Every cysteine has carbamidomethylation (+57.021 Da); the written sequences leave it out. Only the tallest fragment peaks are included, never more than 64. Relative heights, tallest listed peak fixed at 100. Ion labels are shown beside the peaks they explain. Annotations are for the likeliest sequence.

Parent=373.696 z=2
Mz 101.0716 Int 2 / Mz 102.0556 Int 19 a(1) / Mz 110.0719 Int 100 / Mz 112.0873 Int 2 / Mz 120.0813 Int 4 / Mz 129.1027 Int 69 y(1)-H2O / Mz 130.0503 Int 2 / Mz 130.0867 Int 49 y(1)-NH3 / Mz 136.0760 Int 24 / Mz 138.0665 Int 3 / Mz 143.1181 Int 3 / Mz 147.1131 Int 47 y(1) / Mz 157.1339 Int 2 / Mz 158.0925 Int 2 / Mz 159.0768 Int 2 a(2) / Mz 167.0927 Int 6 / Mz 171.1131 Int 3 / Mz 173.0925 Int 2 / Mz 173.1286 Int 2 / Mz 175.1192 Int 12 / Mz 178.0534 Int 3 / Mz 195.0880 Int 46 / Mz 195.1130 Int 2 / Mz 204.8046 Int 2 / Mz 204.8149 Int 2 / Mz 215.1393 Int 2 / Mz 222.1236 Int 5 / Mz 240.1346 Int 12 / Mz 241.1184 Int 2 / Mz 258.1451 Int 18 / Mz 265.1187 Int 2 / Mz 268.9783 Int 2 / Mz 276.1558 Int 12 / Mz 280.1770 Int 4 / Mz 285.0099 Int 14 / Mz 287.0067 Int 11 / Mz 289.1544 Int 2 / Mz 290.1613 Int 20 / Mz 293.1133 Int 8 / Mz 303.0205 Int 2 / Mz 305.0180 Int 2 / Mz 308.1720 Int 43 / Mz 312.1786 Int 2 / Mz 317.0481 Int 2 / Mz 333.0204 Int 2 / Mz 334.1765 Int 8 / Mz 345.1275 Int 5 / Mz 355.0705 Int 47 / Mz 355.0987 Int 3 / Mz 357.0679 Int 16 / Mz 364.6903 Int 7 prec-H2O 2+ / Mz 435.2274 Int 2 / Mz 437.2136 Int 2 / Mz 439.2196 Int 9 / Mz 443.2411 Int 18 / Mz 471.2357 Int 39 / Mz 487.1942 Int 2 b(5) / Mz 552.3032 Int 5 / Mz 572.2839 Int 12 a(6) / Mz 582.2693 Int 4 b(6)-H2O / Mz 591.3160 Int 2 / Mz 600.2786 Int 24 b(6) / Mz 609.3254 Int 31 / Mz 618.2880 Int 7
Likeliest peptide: EGGWGLK (25%) or something else (75%)
Observed mass: 745.377 Da

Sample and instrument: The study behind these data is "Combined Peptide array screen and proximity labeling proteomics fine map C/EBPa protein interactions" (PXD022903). The material is from Homo sapiens. Sample conditions: strain: NB4; material: cells; genotype: BirA* ligase only (control); extract: neutravidin pulldown of biotinylated proteins; method: BioID, label-free DDA, Q Exactive HF-X. The sample was digested using trypsin. Fragmentation technique: HCD.